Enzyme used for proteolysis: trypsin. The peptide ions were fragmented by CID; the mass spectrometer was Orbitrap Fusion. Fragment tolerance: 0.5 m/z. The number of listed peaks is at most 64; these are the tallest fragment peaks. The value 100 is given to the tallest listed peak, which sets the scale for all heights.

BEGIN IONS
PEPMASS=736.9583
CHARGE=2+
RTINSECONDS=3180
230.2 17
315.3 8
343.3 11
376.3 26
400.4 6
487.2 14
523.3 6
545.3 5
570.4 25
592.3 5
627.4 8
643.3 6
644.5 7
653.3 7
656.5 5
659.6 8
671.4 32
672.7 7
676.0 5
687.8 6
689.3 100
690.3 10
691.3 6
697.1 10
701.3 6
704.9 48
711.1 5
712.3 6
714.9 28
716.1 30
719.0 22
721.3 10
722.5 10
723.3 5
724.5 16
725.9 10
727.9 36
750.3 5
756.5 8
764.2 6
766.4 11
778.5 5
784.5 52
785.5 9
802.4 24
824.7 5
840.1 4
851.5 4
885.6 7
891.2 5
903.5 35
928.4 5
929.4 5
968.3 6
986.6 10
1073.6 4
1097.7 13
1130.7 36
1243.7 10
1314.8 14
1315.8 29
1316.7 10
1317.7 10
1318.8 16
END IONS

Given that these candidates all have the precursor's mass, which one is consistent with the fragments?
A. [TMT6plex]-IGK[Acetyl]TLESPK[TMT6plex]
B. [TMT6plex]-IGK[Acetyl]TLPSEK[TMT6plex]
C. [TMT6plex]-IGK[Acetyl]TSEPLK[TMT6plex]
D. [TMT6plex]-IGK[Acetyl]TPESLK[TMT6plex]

Candidate B. Matching b and y ions: 12 for A, 14 for B, 10 for C and 10 for D.

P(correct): 99%
Explained peaks:
315.3: a1
343.3: b1
376.3: y1
400.4: b2
487.2: y2-H2O
570.4: b3
592.3: y3
653.3: b4-H2O
671.4: b4
689.3: y4
690.3: y4 isotope
727.9: parent-H2O++
756.5: a5
766.4: b5-H2O
784.5: b5
802.4: y5
885.6: y6-H2O
903.5: y6
1073.6: y7
1097.7: b8
1130.7: y8